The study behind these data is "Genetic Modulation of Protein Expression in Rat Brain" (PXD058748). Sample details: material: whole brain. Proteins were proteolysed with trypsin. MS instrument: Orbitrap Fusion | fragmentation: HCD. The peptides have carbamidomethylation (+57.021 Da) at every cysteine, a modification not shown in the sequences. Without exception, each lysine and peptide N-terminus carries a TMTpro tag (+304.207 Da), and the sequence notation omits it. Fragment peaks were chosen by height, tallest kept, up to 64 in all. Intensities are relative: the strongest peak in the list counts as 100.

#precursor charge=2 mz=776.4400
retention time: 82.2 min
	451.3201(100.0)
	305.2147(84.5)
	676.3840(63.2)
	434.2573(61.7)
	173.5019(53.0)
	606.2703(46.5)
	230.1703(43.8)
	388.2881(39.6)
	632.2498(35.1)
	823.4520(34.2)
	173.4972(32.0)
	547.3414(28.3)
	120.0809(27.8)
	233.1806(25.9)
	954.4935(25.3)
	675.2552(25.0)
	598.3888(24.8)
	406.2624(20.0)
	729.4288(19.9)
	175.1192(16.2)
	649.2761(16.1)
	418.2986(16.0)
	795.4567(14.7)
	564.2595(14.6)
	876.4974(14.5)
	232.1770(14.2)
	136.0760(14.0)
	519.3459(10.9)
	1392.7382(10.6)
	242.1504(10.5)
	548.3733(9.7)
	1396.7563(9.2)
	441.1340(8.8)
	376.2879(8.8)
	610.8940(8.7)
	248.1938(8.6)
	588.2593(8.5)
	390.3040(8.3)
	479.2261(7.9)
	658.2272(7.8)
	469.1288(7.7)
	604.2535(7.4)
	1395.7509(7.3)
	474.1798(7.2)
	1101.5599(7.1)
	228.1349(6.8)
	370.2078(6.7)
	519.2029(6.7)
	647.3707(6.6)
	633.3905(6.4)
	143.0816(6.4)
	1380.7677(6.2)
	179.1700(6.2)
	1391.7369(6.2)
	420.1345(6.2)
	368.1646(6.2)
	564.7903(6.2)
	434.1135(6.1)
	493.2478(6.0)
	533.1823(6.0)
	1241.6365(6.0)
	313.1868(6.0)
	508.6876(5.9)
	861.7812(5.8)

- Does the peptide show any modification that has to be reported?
  Nope.

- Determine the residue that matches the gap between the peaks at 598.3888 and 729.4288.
  Between the peaks lies a gap of 131.0400, matching methionine (M), for which the residue mass is 131.0405.

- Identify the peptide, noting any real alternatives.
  {"ELEFMFK": 0.99}

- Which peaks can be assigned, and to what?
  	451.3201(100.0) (y1+)
	305.2147(84.5) (tag ion)
	676.3840(63.2) (b3+)
	434.2573(61.7) (b1+)
	173.5019(53.0) (?)
	606.2703(46.5) (?)
	230.1703(43.8) (?)
	388.2881(39.6) (?)
	632.2498(35.1) (?)
	823.4520(34.2) (b4+)
	173.4972(32.0) (?)
	547.3414(28.3) (b2+)
	120.0809(27.8) (imm. F)
	233.1806(25.9) (?)
	954.4935(25.3) (b5+)
	675.2552(25.0) (?)
	598.3888(24.8) (y2+)
	406.2624(20.0) (a1+)
	729.4288(19.9) (y3+)
	175.1192(16.2) (?)
	649.2761(16.1) (?)
	418.2986(16.0) (?)
	795.4567(14.7) (a4+)
	564.2595(14.6) (?)
	876.4974(14.5) (y4+)
	232.1770(14.2) (?)
	136.0760(14.0) (?)
	519.3459(10.9) (a2+)
	1392.7382(10.6) (?)
	242.1504(10.5) (?)
	548.3733(9.7) (?)
	1396.7563(9.2) (?)
	441.1340(8.8) (?)
	376.2879(8.8) (?)
	610.8940(8.7) (?)
	248.1938(8.6) (?)
	588.2593(8.5) (?)
	390.3040(8.3) (?)
	479.2261(7.9) (?)
	658.2272(7.8) (?)
	469.1288(7.7) (?)
	604.2535(7.4) (?)
	1395.7509(7.3) (?)
	474.1798(7.2) (?)
	1101.5599(7.1) (b6+)
	228.1349(6.8) (?)
	370.2078(6.7) (?)
	519.2029(6.7) (?)
	647.3707(6.6) (?)
	633.3905(6.4) (?)
	143.0816(6.4) (?)
	1380.7677(6.2) (?)
	179.1700(6.2) (?)
	1391.7369(6.2) (?)
	420.1345(6.2) (?)
	368.1646(6.2) (?)
	564.7903(6.2) (?)
	434.1135(6.1) (?)
	493.2478(6.0) (?)
	533.1823(6.0) (?)
	1241.6365(6.0) (?)
	313.1868(6.0) (?)
	508.6876(5.9) (?)
	861.7812(5.8) (?)

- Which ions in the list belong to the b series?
  b1, b2, b3, b4, b5 and b6.

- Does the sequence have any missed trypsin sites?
  None.

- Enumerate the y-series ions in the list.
  y1, y2, y3 and y4.